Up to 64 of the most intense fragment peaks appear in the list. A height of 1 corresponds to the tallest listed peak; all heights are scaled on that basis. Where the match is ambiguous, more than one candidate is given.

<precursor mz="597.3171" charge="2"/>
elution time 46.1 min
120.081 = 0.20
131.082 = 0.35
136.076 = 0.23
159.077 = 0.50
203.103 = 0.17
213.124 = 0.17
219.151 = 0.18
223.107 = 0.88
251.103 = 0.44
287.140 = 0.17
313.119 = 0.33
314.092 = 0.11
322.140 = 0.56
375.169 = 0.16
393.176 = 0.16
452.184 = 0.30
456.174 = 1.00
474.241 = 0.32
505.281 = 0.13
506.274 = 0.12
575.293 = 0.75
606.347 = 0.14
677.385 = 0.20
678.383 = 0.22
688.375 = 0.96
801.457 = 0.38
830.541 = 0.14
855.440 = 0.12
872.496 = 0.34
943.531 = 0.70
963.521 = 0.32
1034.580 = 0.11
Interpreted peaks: 136.08 imm(Y) | 223.11 a2 | 251.10 b2 | 322.14 b3 | 375.17 b4-18 | 393.18 b4 | 474.24 y4 | 575.29 y5 | 688.38 y6 | 801.46 y7 | 872.50 y8 | 943.53 y9
Proposed sequence: SYAALLTANNR [confident]
Mods: none; Elemental formula: C51H84N16O17; Precursor error: -0.3 ppm; Intensity explained: 54%; Bond coverage: 6 of 10; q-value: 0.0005; Source protein: Glucoamylase (glaA, P36914); Protein's organism: Aspergillus oryzae; Cleavage: one end was not made by the enzyme; Residues the ladder does not order: S1-Y2, A8-R11

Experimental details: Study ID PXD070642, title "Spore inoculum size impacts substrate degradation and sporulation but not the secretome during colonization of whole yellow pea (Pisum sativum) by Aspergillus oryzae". Species listed for the study: Lathyrus oleraceus and Aspergillus oryzae RIB40. Conditions of this sample: material: aqueous extract of colonized pea; time: 7 days; medium: whole yellow pea (solid-state fermentation). enzyme=trypsin. MS/MS acquired on Orbitrap Exploris 480.